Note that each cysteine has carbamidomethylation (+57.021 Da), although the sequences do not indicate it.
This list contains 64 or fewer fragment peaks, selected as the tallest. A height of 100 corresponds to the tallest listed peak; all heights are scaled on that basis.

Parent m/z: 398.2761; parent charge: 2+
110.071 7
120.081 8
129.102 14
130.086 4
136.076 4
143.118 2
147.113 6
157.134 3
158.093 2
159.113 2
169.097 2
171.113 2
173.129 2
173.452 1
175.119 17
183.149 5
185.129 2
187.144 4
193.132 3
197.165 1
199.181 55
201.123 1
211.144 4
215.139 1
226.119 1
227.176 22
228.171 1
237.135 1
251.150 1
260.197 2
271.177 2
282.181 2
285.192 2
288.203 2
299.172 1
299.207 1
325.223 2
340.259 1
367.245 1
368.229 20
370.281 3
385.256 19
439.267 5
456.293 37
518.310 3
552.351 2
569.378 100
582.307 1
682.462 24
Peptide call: ILIAPIR
Reliability: likely
Other contenders: LLIAPIR [long shot]
Precursor neutral mass: 794.538 Da
Assignments (best match):
internal IA-CO: 157.134
y1-NH3: 158.093
internal AP: 169.097
y1: 175.119
internal PI-CO: 183.149
internal IA: 185.129
a2: 199.181
internal PI: 211.144
b2: 227.176
y2-NH3: 271.177
internal IAP: 282.181
y5++: 285.192
y2: 288.203
b3: 340.259
y3-H2O: 367.245
y3-NH3: 368.229
y3: 385.256
y4-NH3: 439.267
y4: 456.293
y5-NH3: 552.351
y5: 569.378
y6: 682.462

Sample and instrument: Species in the dataset: Sulfurospirillum multivorans and Sulfurospirillum cavolei NBRC 109482. Experimental condition: material: cells; extract: crude extract, short SDS gel cleanup. Proteins were proteolysed with trypsin. How were the spectra acquired? On Orbitrap Fusion, using HCD.